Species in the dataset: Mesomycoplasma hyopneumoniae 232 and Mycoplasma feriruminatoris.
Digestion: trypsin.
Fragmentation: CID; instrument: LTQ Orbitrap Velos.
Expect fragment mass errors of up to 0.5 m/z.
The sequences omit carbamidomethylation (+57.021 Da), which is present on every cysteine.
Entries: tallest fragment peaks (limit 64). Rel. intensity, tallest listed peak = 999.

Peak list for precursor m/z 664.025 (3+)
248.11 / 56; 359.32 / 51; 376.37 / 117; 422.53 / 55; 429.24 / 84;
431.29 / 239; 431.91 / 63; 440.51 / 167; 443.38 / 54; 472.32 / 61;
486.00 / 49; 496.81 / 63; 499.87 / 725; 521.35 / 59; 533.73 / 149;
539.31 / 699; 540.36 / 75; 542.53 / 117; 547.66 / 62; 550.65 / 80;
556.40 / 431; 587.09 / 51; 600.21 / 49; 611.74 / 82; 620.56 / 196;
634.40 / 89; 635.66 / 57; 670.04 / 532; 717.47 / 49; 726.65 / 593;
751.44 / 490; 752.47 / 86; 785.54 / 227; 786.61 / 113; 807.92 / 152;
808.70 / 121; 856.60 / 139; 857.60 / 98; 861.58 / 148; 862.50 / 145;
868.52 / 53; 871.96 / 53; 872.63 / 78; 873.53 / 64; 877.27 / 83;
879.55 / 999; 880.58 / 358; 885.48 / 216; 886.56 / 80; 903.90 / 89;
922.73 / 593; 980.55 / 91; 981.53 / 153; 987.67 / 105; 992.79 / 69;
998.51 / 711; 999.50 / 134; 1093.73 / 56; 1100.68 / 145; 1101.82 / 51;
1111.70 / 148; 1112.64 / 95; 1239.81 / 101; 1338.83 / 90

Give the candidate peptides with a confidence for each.
IGSVDQNGNLIQVIYQTK
Estimated confidence: 99%

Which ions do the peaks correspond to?
248.11  y2
539.31  y4
751.44  y6
879.55  y7
440.51  y7(2+)
992.79  y8
496.81  y8(2+)
472.32  b5
600.21  b6
885.48  b9
443.38  b9(2+)
998.51  b10
499.87  b10(2+)
1111.70  b11
556.40  b11(2+)
1239.81  b12
620.56  b12(2+)
1338.83  b13
670.04  b13(2+)
726.65  b14(2+)
807.92  b15(2+)
871.96  b16(2+)
922.73  b17(2+)
359.32  y3-NH3
521.35  y4-H2O
634.40  y5-H2O
861.58  y7-H2O
980.55  b10-H2O
981.53  b10-NH3
717.47  b14-H2O(2+)
376.37  y3 or y6(2+)
540.36  y4 isotope
752.47  y6 isotope
880.58  y7 isotope
886.56  b9 isotope
999.50  b10 isotope
1112.64  b11 isotope

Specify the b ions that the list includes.
b5, b6, b9, b10, b11, b12, b13, b14, b15, b16 and b17.

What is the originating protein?
Uncharacterized protein (mhp385, Q600R9, Mesomycoplasma hyopneumoniae), residues 790 to 807.